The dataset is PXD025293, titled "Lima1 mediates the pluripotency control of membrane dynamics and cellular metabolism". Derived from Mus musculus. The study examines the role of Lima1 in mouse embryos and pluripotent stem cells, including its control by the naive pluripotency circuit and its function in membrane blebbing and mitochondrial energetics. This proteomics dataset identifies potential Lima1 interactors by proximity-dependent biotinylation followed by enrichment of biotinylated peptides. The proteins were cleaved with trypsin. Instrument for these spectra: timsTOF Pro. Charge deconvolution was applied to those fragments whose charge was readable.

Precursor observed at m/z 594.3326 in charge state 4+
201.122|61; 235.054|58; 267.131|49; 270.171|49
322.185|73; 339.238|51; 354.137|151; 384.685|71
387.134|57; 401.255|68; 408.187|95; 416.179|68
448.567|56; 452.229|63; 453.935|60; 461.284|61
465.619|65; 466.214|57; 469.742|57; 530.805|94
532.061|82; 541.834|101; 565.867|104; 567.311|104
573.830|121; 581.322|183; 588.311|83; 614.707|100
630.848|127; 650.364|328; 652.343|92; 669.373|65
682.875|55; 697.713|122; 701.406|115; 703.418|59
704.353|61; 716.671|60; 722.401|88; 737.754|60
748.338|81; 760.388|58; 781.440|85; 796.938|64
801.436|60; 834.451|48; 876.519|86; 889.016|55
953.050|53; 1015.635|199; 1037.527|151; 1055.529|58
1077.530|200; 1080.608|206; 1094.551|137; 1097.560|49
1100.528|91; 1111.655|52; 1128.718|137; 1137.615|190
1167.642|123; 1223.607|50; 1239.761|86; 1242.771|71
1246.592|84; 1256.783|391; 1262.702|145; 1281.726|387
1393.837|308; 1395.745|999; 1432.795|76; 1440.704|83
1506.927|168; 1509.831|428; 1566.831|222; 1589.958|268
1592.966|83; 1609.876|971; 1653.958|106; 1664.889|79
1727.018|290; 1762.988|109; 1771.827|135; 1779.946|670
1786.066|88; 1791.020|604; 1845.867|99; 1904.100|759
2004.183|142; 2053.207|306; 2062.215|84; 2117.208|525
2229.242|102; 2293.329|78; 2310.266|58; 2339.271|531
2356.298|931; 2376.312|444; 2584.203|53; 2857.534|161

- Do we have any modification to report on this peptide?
  Yes, it is modified: oxidation on M7.

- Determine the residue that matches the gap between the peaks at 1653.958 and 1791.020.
  The gap equals 137.062 and corresponds to histidine (H), which has a residue mass of 137.059.

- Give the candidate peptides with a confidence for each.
  EQNVLHM[Oxidation]LHQILTPFLLRR
Match probability: 99%

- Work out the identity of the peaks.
  * 401.26 = y6++
* 1015.64 = y8
* 1128.72 = y9
* 1256.78 = y10
* 1393.84 = y11
* 1506.93 = y12
* 1653.96 = y13
* 1791.02 = y14
* 1904.10 = y15
* 2117.21 = y17
* 1246.59 = b10
* 1239.76 = y10-NH3
* 1589.96 = y13-CH4SO
* 1727.02 = y14-CH4SO
* 2053.21 = y17-CH4SO
* 354.14 = b3-H2O
* 1100.53 = b9-H2O

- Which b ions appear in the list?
  b10.

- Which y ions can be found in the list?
  y6, y8, y9, y10, y11, y12, y13, y14, y15 and y17.